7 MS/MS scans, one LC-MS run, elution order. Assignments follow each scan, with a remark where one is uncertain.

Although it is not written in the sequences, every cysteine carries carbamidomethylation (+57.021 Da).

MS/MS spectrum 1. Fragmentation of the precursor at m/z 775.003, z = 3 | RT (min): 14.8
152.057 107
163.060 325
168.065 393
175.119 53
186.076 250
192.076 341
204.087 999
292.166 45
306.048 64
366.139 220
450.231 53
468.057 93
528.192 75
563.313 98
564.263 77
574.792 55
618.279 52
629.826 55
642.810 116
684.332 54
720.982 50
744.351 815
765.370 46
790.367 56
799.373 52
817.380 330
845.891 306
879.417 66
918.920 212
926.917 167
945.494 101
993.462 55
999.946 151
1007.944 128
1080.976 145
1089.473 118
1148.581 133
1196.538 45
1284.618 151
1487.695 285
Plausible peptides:
1) YKN[Glycan:HexNAc2Hex3Fuc1]NSDISSTR (prob. 0.90)
Ions assigned: 175.119 y1 +R, 450.231 y4 +SST, 563.313 y5 +I, 765.370 y7 +SD, 879.417 y8 +N, 993.462 y9 +N, 292.166 b2 +YK, 817.380 b7-H2O, 168.065 HexNAc-2H2O oxonium, 186.076 HexNAc-H2O oxonium, 204.087 HexNAc oxonium, 366.139 HexHexNAc oxonium, 528.192 Hex2HexNAc oxonium, 564.263 Y2(3+), 618.279 Y3(3+), 642.810 Y0(2+), 744.351 Y1(2+), 845.891 Y2(2+), 918.920 Y2+Fuc(2+), 926.917 Y3(2+), 1007.944 Y4(2+), 1284.618 Y0, 1487.695 Y1

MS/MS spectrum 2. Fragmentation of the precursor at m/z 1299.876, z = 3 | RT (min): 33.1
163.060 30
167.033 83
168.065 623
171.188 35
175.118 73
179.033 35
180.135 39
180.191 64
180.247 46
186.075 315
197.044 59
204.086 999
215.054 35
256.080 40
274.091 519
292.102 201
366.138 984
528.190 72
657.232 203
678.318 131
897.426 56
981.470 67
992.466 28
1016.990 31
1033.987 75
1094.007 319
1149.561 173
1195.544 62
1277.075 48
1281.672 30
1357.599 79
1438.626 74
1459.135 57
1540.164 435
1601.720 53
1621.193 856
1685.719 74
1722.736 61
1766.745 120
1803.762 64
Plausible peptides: no reliable match

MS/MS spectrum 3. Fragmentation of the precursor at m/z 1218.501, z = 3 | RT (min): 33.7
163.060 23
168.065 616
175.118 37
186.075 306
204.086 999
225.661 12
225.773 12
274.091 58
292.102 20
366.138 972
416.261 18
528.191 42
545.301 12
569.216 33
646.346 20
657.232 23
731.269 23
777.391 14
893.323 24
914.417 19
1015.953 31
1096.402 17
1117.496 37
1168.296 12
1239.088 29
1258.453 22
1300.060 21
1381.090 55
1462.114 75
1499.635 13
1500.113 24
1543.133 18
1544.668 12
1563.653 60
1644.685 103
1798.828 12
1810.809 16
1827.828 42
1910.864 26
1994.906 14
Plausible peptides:
1) GTFTDCALANMTEQIR, glycosylated (about 1826 Da of glycan, composition uncertain) (prob. 0.90)
Ions assigned: 175.118 y1 +R, 416.261 y3 +QI, 545.301 y4 +E, 646.346 y5 +T, 777.391 y6 +M, 168.065 HexNAc-2H2O oxonium, 186.075 HexNAc-H2O oxonium, 204.086 HexNAc oxonium, 366.138 HexHexNAc oxonium, 528.191 Hex2HexNAc oxonium, 914.417 Y0(2+), 1015.953 Y1(2+), 1117.496 Y2(2+), 1827.828 Y0

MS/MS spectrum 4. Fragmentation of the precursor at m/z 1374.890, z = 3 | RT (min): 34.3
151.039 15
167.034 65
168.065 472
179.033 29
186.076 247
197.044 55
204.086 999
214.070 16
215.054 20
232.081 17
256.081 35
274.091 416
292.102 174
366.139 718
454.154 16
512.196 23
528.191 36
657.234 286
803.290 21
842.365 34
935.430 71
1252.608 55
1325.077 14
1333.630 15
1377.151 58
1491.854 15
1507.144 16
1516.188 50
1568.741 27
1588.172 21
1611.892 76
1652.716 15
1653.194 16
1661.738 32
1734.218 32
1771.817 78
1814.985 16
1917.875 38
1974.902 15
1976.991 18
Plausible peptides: not identified

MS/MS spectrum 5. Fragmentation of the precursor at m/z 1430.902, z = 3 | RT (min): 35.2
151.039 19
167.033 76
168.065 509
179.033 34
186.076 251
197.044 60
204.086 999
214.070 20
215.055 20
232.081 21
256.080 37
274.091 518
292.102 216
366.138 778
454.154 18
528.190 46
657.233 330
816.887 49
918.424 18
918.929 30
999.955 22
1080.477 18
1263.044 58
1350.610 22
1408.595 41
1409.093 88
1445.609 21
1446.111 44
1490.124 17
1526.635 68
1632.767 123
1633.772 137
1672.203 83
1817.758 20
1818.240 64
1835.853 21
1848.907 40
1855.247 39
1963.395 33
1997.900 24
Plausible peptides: unassigned

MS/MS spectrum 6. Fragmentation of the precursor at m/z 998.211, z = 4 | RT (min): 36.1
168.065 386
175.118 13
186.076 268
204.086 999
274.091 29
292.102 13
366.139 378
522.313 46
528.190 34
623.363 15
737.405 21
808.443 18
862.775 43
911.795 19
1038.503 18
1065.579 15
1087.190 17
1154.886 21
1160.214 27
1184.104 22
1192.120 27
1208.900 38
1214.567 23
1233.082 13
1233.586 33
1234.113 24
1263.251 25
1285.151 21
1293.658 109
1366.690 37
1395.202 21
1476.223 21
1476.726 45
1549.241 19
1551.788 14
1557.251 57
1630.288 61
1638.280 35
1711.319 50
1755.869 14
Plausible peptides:
1) LGLSFNSISAVDNGSLANTPHLR, glycosylated (about 1607 Da of glycan, composition uncertain) (prob. 0.90)
Ions assigned: 175.118 y1 +R, 522.313 y4 +PHL, 623.363 y5 +T, 737.405 y6 +N, 808.443 y7 +A, 1065.579 y10 +GSL, 1551.788 y15, 168.065 HexNAc-2H2O oxonium, 186.076 HexNAc-H2O oxonium, 204.086 HexNAc oxonium, 366.139 HexHexNAc oxonium, 528.190 Hex2HexNAc oxonium, 862.775 Y1(3+), 1038.503 Y4(3+), 1192.120 Y0(2+), 1293.658 Y1(2+), 1366.690 Y1+Fuc(2+), 1395.202 Y2(2+), 1476.223 Y3(2+), 1557.251 Y4(2+), 1638.280 Y5(2+), 1476.726 Y3(2+) isotope

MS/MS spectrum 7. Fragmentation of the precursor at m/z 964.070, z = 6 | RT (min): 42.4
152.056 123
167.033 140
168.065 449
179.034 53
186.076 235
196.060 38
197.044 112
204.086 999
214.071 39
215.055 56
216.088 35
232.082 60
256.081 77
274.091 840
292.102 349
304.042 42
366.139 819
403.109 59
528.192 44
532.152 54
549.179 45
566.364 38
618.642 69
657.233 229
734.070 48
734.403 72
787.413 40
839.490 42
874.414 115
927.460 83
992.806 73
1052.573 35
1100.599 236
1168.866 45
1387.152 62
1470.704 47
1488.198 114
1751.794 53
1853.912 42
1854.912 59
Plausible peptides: none found

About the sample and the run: Proteolytic enzyme: trypsin. MS/MS fragmentation: HCD.